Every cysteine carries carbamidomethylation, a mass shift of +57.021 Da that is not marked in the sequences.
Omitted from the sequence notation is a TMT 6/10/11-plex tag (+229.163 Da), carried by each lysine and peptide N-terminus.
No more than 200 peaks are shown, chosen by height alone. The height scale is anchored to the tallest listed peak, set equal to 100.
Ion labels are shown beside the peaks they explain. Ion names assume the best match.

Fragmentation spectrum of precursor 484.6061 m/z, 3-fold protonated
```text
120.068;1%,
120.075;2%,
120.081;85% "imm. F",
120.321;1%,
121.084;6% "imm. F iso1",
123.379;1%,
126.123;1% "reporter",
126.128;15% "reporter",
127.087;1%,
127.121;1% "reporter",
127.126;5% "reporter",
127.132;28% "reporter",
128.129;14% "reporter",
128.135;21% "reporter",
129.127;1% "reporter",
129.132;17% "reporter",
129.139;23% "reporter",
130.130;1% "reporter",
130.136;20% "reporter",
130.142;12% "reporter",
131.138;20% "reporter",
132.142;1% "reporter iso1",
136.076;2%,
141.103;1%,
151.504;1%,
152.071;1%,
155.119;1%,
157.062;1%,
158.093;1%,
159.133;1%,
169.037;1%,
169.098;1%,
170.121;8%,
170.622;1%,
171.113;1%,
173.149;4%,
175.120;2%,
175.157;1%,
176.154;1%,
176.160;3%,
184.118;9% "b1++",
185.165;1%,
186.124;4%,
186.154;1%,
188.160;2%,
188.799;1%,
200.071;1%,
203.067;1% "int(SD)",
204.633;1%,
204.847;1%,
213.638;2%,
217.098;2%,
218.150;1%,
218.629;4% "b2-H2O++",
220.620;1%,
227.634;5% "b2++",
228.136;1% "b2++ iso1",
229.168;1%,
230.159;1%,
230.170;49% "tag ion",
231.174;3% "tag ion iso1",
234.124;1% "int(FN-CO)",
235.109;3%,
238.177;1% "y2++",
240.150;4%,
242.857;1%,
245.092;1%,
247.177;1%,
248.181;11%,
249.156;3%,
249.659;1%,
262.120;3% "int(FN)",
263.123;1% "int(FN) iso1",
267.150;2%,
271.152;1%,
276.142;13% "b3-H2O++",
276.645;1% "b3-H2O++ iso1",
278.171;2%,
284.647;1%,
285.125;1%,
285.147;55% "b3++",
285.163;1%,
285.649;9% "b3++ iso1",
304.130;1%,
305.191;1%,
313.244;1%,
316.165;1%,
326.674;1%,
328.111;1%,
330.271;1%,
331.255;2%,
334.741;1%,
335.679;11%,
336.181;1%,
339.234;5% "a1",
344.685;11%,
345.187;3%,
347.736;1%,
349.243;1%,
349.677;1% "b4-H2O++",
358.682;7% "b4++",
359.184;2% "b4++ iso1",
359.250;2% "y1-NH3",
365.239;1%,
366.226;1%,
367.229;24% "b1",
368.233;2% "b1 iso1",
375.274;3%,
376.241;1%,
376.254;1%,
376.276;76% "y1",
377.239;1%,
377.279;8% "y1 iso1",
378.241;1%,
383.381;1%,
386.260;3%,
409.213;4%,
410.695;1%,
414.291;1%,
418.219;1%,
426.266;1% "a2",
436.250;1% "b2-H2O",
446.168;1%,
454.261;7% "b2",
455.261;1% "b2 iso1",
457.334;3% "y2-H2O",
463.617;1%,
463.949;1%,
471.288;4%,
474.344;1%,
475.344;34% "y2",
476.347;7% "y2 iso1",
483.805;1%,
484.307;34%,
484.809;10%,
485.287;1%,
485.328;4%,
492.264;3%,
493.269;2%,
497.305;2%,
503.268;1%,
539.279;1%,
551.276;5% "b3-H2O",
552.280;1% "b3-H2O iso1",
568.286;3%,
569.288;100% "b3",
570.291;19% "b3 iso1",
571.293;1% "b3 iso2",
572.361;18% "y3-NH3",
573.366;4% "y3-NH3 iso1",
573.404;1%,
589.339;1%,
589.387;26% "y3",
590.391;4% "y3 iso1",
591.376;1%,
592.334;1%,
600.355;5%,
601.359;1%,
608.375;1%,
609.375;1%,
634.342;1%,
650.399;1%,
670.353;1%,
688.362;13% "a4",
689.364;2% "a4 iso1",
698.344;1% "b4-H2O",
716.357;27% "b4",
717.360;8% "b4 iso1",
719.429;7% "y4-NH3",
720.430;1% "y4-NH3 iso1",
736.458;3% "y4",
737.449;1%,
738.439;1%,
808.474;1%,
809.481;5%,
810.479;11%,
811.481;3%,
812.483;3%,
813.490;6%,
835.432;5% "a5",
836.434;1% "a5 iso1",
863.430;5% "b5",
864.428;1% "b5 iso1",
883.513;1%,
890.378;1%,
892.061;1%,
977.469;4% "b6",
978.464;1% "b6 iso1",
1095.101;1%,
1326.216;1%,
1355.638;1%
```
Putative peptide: HSDFFNVK
Confidence in the match: confident
Chemical formula: C62[13C]8H104N14[15N]2O17 | Precursor error: -0.7 ppm | Bonds covered: 7 of 7 | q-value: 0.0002 | Protein match: Small ribosomal subunit protein uS2m (MRPS2, Q9Y399) | Stretches of unproven order: none

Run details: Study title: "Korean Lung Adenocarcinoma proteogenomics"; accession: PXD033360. This sample is of Homo sapiens origin. Enzyme: trypsin. MS2 spectra: HCD, acquired on Q Exactive.